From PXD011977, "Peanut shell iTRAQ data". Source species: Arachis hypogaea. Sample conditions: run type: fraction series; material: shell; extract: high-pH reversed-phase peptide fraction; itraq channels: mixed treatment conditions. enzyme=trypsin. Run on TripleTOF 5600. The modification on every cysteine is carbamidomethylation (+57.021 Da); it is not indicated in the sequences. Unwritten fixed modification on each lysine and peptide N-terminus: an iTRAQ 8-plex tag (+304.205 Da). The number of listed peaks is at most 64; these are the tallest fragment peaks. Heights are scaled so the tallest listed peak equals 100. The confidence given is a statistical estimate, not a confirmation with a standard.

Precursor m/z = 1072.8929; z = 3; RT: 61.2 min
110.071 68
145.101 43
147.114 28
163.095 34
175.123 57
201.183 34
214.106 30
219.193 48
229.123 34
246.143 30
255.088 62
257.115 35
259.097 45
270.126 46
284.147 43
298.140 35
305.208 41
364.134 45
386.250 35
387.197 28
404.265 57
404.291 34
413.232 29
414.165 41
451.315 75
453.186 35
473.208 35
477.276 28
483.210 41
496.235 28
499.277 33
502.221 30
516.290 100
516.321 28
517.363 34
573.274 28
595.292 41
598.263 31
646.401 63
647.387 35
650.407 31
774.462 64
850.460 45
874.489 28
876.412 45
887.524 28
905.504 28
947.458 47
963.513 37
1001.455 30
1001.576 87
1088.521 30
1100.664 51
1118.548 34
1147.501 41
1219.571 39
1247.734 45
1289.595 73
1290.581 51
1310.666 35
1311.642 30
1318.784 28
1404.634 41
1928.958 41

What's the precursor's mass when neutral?
In daltons, 3215.657, from (m/z − 1.00728) × 3.

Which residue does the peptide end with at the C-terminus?
Arginine [R].

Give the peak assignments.
imm H = 110.071; y4-NH3 = 499.277; y4 = 516.290; b2 = 517.363; b3 = 646.401; b4 = 774.462; b12²⁺ = 850.460; y7 = 876.412; y8 = 947.458; b6 = 1001.576; b7 = 1100.664; y10 = 1147.501; b8 = 1247.734; y12 = 1289.595; b9 = 1318.784; y13 = 1404.634

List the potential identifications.
VLEQLNVFAHEDIDAAAEAMNDMPIR
Conf.: almost certain
Also possible: none found

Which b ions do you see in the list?
b2, b3, b4, b6, b7, b8, b9 and b12.